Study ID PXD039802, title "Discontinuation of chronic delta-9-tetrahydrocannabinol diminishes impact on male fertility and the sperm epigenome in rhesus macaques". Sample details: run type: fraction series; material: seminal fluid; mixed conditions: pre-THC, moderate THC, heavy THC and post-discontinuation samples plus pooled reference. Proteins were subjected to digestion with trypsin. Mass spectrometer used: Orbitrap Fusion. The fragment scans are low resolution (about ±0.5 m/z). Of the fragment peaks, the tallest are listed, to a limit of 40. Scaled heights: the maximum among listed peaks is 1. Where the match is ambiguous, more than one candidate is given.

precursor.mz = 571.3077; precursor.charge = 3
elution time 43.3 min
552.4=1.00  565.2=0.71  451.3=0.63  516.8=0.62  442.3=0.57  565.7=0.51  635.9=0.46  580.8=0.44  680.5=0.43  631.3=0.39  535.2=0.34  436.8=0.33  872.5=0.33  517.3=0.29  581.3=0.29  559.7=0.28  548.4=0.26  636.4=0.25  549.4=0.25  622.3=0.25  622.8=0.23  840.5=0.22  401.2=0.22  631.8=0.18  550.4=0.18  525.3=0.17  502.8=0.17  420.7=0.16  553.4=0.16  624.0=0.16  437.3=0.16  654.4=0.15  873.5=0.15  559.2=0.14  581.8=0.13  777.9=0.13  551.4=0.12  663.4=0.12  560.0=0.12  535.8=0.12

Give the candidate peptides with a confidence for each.
(+304.21)-HPDFAC(+57.02)QTK(+304.21)
Confidence: 99%

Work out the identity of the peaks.
y2 552.4; y1 451.3; b6 2+ 516.8; b1 442.3; parent-H2O 3+ 565.7; y8 2+ 635.9; b7 2+ 580.8; y3 680.5; b8 2+ 631.3; b5 2+ 436.8; b5 872.5; b8-H2O 2+ 622.3; y4 840.5; b4 2+ 401.2; y4 2+ 420.7; y2 M+1 553.4; b3 654.4; b5 M+1 873.5; y3-NH3 663.4